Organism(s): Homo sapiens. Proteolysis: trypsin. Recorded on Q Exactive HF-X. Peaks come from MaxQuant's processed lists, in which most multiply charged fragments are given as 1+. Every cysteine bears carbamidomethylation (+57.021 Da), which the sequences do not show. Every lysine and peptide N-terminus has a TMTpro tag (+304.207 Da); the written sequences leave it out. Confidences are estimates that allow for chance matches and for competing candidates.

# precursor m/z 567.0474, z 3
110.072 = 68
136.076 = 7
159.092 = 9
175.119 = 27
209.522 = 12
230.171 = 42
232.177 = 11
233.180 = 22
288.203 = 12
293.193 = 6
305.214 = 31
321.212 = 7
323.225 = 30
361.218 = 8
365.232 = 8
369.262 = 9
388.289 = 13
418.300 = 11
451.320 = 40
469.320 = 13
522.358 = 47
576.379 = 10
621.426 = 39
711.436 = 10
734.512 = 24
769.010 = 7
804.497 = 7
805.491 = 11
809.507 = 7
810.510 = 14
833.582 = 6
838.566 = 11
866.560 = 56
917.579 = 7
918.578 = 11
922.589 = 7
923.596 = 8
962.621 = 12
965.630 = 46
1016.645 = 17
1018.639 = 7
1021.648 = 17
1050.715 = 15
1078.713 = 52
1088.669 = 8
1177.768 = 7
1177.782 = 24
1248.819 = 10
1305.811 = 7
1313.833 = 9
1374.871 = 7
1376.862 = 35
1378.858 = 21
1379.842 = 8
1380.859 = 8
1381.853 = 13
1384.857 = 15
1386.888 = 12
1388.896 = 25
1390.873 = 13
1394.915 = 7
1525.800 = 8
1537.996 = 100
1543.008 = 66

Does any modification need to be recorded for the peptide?
No modifications to list.

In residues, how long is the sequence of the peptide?
The peptide has 7 residues.

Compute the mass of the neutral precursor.
1698.120 Da. Working: subtract the proton mass 1.00728 from the m/z, then multiply by 3.

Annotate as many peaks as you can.
cleaved tag at 305.214, b1++ at 369.262, y1 at 451.320, y2 at 522.358, y3 at 621.426, y4 at 734.512, y5 at 833.582, a2 at 838.566, b2 at 866.560, y6 at 962.621, b3 at 965.630, a4 at 1050.715, b4 at 1078.713, b5 at 1177.782, b6 at 1248.819

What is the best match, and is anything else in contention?
KEVIVAK
ID confidence: 0.99

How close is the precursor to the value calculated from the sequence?
The m/z should be 567.0481 in theory, so the error is -1.3 ppm.